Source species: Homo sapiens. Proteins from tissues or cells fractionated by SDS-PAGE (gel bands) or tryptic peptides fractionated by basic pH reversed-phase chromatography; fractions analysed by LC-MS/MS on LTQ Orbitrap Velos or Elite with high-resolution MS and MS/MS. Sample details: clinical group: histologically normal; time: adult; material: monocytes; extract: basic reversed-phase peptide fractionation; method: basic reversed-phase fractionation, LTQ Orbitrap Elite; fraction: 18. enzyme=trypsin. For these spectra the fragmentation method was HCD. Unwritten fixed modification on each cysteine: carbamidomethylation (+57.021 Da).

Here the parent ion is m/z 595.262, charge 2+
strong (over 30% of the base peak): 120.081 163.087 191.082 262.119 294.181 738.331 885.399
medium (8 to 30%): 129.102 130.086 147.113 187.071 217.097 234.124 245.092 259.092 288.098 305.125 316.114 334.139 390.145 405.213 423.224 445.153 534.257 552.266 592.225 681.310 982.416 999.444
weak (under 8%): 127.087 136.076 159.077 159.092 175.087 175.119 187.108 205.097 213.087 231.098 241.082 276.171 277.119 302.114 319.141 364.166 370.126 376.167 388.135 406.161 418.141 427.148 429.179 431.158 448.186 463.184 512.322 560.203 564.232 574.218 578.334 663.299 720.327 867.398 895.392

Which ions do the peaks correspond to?
y1+ 147.113, y2+ 294.181, y3+ 423.224, y4+ 552.266, y5+ 681.310, y6+ 738.331, y7+ 885.399, y8+ 999.444, b1+ 191.082, b2+ 305.125, y1-H2O+ 129.102, y1-NH3+ 130.086, y2-H2O+ 276.171, y3-H2O+ 405.213, y4-H2O+ 534.257, y5-H2O+ 663.299, y6-H2O+ 720.327, y8-NH3+ 982.416, b2-NH3+ 288.098, a1+ 163.087, internal GE-CO 159.077, internal GE 187.071, internal FG 205.097, internal EE-CO 231.098, internal NF-CO 234.124, internal EE-H2O 241.082, internal EE 259.092, internal NF 262.119, internal EF 277.119, internal GEE 316.114, internal NFG 319.141, internal FGE 334.139, internal EEE-H2O 370.126, internal EEE 388.135, internal EEF 406.161, internal GEEE 445.153, internal NFGE 448.186, internal FGEE 463.184, imm. F 120.081

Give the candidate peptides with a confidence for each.
[Carbamyl]-FNFGEEEFK (confident, 99%)

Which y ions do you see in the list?
y1, y2, y3, y4, y5, y6, y7 and y8.

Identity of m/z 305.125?
The m/z 305.125 peak is b2+, meaning the first 2 residues (FN), charge 1+.

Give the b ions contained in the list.
b1 and b2.

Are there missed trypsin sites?
No.